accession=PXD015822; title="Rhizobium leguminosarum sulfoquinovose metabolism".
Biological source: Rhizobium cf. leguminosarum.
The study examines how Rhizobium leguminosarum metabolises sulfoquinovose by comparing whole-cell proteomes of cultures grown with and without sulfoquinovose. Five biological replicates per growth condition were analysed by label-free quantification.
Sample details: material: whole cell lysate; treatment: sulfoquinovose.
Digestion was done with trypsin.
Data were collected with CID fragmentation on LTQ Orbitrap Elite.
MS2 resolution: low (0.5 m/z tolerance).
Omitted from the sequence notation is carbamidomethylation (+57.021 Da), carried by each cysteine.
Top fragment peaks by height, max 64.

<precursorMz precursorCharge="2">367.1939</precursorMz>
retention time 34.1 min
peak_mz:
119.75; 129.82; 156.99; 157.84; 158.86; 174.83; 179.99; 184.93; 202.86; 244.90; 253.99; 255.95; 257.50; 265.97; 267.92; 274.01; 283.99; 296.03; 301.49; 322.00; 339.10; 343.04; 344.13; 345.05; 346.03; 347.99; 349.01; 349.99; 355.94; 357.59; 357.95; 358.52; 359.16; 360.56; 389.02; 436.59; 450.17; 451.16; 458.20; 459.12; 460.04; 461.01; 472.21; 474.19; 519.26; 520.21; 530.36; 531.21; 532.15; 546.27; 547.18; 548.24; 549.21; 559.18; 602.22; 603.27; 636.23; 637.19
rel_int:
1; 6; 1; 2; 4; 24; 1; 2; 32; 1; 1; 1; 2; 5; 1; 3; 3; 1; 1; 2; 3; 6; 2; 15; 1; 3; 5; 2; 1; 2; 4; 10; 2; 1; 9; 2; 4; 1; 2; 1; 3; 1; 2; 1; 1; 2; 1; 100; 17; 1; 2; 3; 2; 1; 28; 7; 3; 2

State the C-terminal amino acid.
Arginine, R.

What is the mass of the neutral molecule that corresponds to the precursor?
A neutral mass of 732.373 Da follows from (m/z − 1.00728) × 2.

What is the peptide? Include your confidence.
TTAADVR
Confidence in the match: 85%

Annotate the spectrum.
y3+ (389.02) | y5+ (531.21) | y5++ (265.97) | b2+ (202.86) | b4+ (345.05) | y1-NH3+ (157.84) | y1+ or a2+ (174.83) | y5+ isotope (532.15)

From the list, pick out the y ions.
y3 and y5.

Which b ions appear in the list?
b2 and b4.